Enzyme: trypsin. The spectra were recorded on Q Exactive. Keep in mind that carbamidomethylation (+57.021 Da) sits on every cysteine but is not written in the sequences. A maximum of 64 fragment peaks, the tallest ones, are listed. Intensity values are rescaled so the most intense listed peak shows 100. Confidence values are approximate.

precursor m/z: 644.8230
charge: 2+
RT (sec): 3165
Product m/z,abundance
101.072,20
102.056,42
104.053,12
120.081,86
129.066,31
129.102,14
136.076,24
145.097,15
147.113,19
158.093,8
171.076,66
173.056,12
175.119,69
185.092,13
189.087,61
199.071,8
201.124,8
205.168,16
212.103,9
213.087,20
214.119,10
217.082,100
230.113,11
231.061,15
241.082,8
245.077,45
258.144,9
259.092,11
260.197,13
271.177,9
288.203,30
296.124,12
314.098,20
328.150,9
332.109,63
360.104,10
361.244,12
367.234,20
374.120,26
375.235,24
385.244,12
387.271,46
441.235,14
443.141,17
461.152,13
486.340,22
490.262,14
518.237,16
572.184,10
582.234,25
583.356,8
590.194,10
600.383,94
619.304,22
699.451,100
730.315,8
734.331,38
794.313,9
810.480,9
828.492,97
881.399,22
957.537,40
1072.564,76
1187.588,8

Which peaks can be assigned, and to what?
imm E 102.056 | y1-NH3 158.093 | y1 175.119 | a2 189.087 | b2-H2O 199.071 | int VN 214.119 | b2 217.082 | int DD 231.061 | int EE-H2O 241.082 | int DE 245.077 | int EE 259.092 | y2-NH3 271.177 | y2 288.203 | b3-H2O 314.098 | b3 332.109 | int DDE 360.104 | int DEE 374.120 | y3 387.271 | b4-H2O 443.141 | b4 461.152 | y4 486.340 | b5-H2O 572.184 | y5-NH3 583.356 | b5 590.194 | y5 600.383 | y6 699.451 | y7-H2O 810.480 | y7 828.492 | y8 957.537 | y9 1072.564 | y10 1187.588

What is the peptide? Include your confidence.
TDDEEVNVVIR (confidence 99%)
Another precursor seems to contribute: YRM[+15.9949]DPDEEFDEDSLR (3+, m/z 644.94): y3 375.235 | y4 490.262 | b4 582.234 | y5 619.304 | y6 734.331 | b6 794.313 | y7 881.399